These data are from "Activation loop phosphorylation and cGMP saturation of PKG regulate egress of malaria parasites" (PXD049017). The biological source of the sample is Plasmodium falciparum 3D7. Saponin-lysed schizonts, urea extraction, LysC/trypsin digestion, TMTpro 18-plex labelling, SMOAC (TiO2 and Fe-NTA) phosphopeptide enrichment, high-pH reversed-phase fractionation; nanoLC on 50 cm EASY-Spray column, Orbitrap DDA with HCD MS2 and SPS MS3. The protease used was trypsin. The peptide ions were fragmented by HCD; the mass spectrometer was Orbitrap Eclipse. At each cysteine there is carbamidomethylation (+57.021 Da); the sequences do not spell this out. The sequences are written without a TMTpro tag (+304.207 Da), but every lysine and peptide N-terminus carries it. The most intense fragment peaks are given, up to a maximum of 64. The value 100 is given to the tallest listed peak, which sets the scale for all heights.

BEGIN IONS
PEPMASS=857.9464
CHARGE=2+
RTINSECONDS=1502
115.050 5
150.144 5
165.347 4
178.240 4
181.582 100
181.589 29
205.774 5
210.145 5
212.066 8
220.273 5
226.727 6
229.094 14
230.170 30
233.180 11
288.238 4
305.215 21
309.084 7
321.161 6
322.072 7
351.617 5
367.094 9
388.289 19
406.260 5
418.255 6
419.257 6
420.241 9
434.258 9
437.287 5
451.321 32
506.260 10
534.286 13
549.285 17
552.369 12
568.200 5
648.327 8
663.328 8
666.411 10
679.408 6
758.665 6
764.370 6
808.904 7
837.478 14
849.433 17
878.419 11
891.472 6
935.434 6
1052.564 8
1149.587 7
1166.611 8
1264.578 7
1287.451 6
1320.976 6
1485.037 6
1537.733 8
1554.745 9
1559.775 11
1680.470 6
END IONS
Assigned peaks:
| m/z | ion |
|---|---|
| 305.22 | tag ion |
| 406.26 | a1 |
| 434.26 | b1 |
| 451.32 | y1 |
| 549.29 | b2 |
| 552.37 | y2 |
| 663.33 | b3 |
| 666.41 | y3 |
| 764.37 | b4 |
| 837.48 | y5 |
| 849.43 | prec-17^2 |
| 878.42 | b5 |
| 935.43 | b6 |
| 1052.56 | y7 |
| 1149.59 | y8-17 |
| 1166.61 | y8 |
| 1264.58 | b9 |
Peptide call: EDNTNGNNTK
Estimated confidence: 0.99
Modifications: only the fixed ones; Chemical formula: C57[13C]14H117N17[15N]4O27; Precursor error: +0.2 ppm; Matched intensity: 32%; Protein match: Uncharacterized protein (PF3D7_1366300, A0A5K1K933); Protein positions: 3359-3368; Protein's organism: Plasmodium falciparum; Order not fixed by the main ion series: none